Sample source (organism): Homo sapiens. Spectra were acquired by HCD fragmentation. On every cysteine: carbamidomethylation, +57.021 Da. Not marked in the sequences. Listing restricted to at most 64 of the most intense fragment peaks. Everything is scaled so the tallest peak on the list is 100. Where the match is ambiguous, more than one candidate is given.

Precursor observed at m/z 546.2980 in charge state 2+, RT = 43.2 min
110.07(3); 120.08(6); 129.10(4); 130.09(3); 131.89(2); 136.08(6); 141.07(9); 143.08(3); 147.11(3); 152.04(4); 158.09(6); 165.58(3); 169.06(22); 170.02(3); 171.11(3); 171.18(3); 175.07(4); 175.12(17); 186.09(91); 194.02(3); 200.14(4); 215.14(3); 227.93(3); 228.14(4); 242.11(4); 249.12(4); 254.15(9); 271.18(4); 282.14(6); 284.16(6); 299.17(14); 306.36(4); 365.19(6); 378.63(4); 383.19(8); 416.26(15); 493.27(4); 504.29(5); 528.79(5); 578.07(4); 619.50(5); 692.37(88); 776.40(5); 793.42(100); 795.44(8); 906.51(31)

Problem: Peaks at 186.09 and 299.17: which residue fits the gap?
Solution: The distance between the peaks is 113.08, which fits the residue mass of leucine or isoleucine (L/I), 113.08.

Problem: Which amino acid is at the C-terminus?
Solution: Arginine, symbol R.

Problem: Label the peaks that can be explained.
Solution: 120.08 is imm F, 158.09 is a2, 169.06 is b2-NH3, 175.12 is y1, 186.09 is b2, 200.14 is internal NL-CO, 215.14 is internal LT, 228.14 is internal NL, 249.12 is internal TF, 271.18 is a3, 282.14 is b3-NH3, 299.17 is b3, 383.19 is b4-NH3, 416.26 is y3, 692.37 is y5, 776.40 is y6-NH3, 793.42 is y6, 906.51 is y7

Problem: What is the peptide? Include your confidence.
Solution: ANLTFEQLR
Match confidence: 0.99

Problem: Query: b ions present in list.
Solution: b2 and b3.